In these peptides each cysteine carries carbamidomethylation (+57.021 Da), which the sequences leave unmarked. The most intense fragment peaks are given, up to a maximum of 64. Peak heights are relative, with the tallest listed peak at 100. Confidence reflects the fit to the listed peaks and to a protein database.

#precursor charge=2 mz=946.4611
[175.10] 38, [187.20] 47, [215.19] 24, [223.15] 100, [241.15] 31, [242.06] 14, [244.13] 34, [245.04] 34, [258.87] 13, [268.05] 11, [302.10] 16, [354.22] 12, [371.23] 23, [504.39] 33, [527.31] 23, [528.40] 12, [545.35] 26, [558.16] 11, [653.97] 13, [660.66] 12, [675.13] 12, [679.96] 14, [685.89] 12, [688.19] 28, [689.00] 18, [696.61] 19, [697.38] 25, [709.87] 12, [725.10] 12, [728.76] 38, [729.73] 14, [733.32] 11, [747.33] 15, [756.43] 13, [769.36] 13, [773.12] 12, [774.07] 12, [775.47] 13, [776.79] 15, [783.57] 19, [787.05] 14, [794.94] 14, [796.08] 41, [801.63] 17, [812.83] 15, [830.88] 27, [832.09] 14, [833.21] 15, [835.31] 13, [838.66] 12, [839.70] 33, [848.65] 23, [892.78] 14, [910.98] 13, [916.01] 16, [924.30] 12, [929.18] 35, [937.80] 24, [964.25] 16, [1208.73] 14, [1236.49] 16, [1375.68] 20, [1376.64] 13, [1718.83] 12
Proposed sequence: TLSPTPSAEGYQDVRDR, probability 0.99
Mods: none
Formula: C79H126N24O30
Error: +0.3 ppm
Matched intensity: 28%
Bond coverage: 6 of 16
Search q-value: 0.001
Neutral mass: 1890.908 Da
Identified fragments:
  175.10 y1
  187.20 a2
  215.19 b2
  302.10 b3
  371.23 a4
  527.31 y4-H2O
  545.35 y4
  747.33 y13(2+)
  796.08 y14(2+)
  839.70 y15(2+)
  937.80 precursor-H2O(2+)
  1208.73 y10
  1375.68 y12-NH3
  1376.64 y12-NH3+i

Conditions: Organism: Mus musculus. Digest: trypsin. Expect fragment mass errors of up to 0.5 m/z.